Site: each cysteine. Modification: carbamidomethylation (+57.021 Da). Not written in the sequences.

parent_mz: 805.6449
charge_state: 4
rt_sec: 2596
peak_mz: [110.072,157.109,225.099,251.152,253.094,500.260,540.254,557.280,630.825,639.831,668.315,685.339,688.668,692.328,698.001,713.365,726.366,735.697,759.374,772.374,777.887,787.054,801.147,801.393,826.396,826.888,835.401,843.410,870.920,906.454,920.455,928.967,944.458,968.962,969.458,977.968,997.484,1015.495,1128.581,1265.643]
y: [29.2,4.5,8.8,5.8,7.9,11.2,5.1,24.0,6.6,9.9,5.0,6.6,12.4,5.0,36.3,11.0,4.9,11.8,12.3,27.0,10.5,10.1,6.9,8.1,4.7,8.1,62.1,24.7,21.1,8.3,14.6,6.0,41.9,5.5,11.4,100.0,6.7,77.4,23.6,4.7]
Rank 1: RHMLRPAGGGGSTFEDAVDHLATASQGPGGGGR (0.90)
Modified residues: none; Mass error: +3.6 ppm; Neutral mass: 3218.550 Da; Order not shown by the fragments: R1-T13, P28-R33
Fragment annotation: 500.260 is y6 | 557.280 is y7 | 685.339 is y8 | 772.374 is y9 | 843.410 is y10 | 944.458 is y11 | 1015.495 is y12 | 1128.581 is y13 | 1265.643 is y14 | 639.831 is b13++ | 713.365 is b14++ | 777.887 is b15++ | 835.401 is b16++ | 870.920 is b17++ | 920.455 is b18++ | 977.968 is b19++ | 698.001 is b20+++ | 735.697 is b21+++ | 759.374 is b22+++ | 157.109 is y1-H2O | 540.254 is y7-NH3 | 668.315 is y8-NH3 | 997.484 is y12-H2O | 630.825 is b13-H2O++ | 826.888 is b16-NH3++ | 968.962 is b19-H2O++ | 969.458 is b19-NH3++ | 801.147 is parent-H2O++++ | 801.393 is parent-NH3++++ | 225.099 is int DH-CO | 251.152 is int HL | 253.094 is int DH | 110.072 is imm(H)

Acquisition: Sample: Homo sapiens. MS2 fragmentation method: HCD.